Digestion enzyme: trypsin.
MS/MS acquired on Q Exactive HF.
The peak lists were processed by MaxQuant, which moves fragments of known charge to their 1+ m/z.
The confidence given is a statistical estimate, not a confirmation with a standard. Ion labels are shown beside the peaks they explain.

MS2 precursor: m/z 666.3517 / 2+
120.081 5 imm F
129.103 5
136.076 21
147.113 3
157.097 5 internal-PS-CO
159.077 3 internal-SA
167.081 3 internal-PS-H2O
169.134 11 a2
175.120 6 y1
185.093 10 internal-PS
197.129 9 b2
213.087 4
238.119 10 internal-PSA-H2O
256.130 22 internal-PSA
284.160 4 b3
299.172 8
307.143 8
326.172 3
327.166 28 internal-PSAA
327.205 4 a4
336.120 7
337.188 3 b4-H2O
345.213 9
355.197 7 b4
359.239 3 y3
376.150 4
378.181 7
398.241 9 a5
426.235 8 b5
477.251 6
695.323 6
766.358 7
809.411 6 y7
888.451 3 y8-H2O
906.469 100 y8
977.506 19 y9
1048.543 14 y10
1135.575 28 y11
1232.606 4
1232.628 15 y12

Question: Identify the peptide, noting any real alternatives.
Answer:
1. VPSAAPSFSEALR [0.99]